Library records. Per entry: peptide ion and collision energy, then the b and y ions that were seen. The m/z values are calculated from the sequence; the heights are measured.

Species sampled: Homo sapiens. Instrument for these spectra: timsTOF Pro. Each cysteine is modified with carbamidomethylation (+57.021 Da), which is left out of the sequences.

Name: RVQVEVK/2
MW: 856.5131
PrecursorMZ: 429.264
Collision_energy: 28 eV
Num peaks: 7
246.181 18 y2
375.224 15 y3
384.235 31 b3
483.304 32 b4
612.346 100 b5
701.419 9 y6
711.415 22 b6

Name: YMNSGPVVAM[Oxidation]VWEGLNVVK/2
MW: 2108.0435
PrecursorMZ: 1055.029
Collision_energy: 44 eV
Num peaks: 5
629.398 75 y6
1165.538 56 b11
1190.624 57 y10
1261.661 100 y11
1360.729 42 y12

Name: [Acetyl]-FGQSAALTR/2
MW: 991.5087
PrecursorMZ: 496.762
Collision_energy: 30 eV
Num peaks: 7
276.167 50 y2
375.166 100 b3
389.251 50 y3
460.288 75 y4
618.357 35 y6
746.416 57 y7
818.404 38 b8

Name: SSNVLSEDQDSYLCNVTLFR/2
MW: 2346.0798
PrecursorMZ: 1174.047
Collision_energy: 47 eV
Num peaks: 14
322.187 94 y2
388.183 46 b4
435.271 77 y3
501.267 31 b5
536.319 66 y4
588.299 54 b6
717.341 44 b7
749.430 100 y6
832.368 50 b8
909.461 28 y7
960.427 29 b9
1075.454 45 b10
1325.549 52 b12
1387.667 19 y11

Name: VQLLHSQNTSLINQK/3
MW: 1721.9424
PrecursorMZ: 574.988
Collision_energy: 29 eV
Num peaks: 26
228.134 47 b2
275.171 57 y2
341.218 34 b3
389.214 100 y3
460.751 44 b8^2
502.298 32 y4
523.285 23 y9^2
554.791 36 b10^2
591.361 40 b5
611.333 31 b11^2
615.382 82 y5
635.331 35 y11^2
678.393 42 b6
691.873 36 y12^2
702.414 47 y6
748.415 75 y13^2
803.462 42 y7
806.452 37 b7
812.444 46 y14^2
917.505 5 y8
920.495 9 b8
1021.543 19 b9
1045.564 27 y9
1108.575 23 b10
1132.596 35 y10
1221.659 25 b11

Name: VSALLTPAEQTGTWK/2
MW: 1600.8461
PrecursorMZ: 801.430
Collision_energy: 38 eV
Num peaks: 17
258.145 50 b3
371.229 64 b4
434.240 58 y3
484.313 41 b5
585.361 71 b6
592.309 49 y5
682.413 64 b7
720.367 18 y6
849.410 51 y7
882.493 39 b9
920.447 27 y8
1017.500 100 y9
1118.548 61 y10
1231.632 66 y11
1269.668 18 b13
1344.716 12 y12
1415.753 47 y13

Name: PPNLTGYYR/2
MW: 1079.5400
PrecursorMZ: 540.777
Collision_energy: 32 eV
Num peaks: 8
309.156 100 b3
422.240 82 b4
558.267 82 y4
659.315 100 y5
772.399 50 y6
886.442 77 y7
906.436 66 b8
983.495 39 y8

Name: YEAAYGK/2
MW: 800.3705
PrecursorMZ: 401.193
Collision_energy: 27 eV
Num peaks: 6
293.113 48 b2
367.198 15 y3
435.187 25 b4
438.235 39 y4
509.272 42 y5
638.314 100 y6